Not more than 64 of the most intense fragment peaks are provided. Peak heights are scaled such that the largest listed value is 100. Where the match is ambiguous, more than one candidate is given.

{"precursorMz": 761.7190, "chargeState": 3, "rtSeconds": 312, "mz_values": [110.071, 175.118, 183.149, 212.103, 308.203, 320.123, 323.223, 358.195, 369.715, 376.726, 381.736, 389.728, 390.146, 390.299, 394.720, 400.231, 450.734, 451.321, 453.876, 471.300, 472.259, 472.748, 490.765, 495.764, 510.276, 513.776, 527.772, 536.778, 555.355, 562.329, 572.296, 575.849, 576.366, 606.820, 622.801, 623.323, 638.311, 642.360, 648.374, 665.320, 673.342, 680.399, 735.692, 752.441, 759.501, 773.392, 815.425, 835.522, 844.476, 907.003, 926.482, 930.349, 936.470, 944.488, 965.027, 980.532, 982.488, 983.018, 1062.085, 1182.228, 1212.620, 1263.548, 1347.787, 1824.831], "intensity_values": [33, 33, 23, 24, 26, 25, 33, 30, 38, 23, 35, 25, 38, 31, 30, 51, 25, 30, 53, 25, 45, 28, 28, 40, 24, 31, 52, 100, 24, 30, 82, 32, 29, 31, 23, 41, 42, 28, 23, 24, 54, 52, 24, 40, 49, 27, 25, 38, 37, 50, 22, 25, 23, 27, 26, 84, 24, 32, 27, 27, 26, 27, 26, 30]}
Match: [TMTpro]-LHC[Carbamidomethyl]QTQAC[Carbamidomethyl]PPLSWPQR [firm]
Mass error: -0.9 ppm | Matched intensity: 31% | Cleavages seen: 9 of 15 | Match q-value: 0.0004 | Protein match: Interleukin-1 receptor-associated kinase 1 (IRAK1, P51617)
Assignments: y1 +R 175.118; y3 +PQ 400.231; y5 +SW 673.342; y8 +PPL 980.532; y8(2+) 490.765; b2 +[TMTpro]-LH 555.355; b3(2+) +C[Carbamidomethyl] 358.195; b5 +QT 944.488; b5(2+) 472.748; b6(2+) +Q 536.778; b7(2+) +A 572.296; b5-18 926.482; b6-18(2+) 527.772; a1 390.299; immonium H 110.071

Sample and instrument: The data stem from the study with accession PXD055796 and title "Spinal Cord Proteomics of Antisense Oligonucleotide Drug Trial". Species of origin: Homo sapiens. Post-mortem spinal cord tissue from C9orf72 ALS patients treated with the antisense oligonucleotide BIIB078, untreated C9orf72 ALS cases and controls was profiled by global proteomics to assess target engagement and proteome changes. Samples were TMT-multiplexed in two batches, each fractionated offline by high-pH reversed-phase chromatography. Sample conditions: run type: fraction series; material: spinal cord tissue; extract: high-pH reversed-phase peptide fraction; fraction: 05. The peptides come from proteins digested with trypsin. Precursors were fragmented using HCD; instrument: Orbitrap Astral.